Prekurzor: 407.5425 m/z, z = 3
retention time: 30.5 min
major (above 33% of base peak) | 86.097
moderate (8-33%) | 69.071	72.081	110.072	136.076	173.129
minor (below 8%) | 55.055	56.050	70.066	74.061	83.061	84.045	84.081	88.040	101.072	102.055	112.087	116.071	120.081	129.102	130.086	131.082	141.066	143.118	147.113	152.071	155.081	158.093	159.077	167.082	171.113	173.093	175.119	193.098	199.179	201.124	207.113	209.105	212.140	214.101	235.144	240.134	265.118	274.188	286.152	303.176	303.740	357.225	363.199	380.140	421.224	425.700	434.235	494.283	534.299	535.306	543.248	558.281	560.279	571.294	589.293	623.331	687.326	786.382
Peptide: IGTVYEHM[+15.9949]VR
Probability: 99%
Next best: n/a
Modifications: oxidation on M8; Monoisotopic mass: 1219.6019 Da; Error: +3.0 ppm; Cleavages seen: 7 of 9; Protein: Glycine--tRNA ligase beta subunit (glyS, A0ABM9MSU6); Organism: Fructobacillus tropaeoli; Precursor neutral mass: 1219.606 Da; Residues whose order the peaks leave open: I1-G2, T3-V4
Interpreted peaks: y1 (175.119) | y2 (274.188) | y3 (421.224) | y4 (558.281) | y5 (687.326) | y6++ (425.700) | b2 (171.113) | b5 (534.299) | y1-NH3 (158.093) | y3-CH4SO (357.225) | y4-CH4SO (494.283) | y5-CH4SO (623.331) | a2 (143.118) | internal GT-CO (131.082) | internal GT-H2O (141.066) | internal GT (159.077) | internal TV-CO (173.129) | internal TV (201.124) | immonium V (72.081) | immonium T (74.061) | immonium E-H2O (84.045) | immonium L/I (86.097) | immonium E (102.055) | immonium H (110.072) | immonium R-NH3 (112.087) | immonium Y (136.076)

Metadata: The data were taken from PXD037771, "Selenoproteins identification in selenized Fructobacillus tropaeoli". The sample originates from Fructobacillus tropaeoli. Recorded for this sample: strain: CRL 2034; material: cell-free extract; medium: MRSf; time: 24 h growth; extract: size-exclusion chromatography selenium peak fraction, trypsin digest. The proteins were cleaved with trypsin. Measured on Q Exactive HF (HCD).